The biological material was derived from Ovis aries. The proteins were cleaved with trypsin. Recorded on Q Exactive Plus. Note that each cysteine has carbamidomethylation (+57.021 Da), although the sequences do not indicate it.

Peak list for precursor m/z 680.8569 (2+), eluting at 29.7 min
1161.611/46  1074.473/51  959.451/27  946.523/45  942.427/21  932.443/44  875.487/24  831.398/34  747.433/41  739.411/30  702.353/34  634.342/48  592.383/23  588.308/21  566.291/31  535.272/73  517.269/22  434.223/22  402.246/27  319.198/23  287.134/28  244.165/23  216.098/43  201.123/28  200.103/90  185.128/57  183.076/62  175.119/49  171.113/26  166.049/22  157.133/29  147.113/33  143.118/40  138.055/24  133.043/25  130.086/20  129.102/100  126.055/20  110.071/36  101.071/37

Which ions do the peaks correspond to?
147.113 (y1 +K), 319.198 (y3 +TA), 434.223 (y4 +D), 535.272 (y5 +T), 634.342 (y6 +V), 747.433 (y7 +L), 875.487 (y8 +Q), 946.523 (y9 +A), 1161.611 (y11 +SQ), 200.103 (b2 +AQ), 287.134 (b3 +S), 129.102 (y1-H2O), 130.086 (y1-NH3), 201.123 (y2-NH3), 183.076 (b2-NH3), 216.098 (internal-QS), 101.071 (imm Q)

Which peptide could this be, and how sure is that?
AQSQAQLVTDTAK
Confidence: 99%

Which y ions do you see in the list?
y1, y3, y4, y5, y6, y7, y8, y9 and y11.

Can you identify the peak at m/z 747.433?
The identity of the m/z 747.433 peak is y7: the last 7 residues (LVTDTAK), charge 1+.

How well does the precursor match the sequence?
The theoretical value, m/z 680.8570, yields a relative error of -0.1 ppm.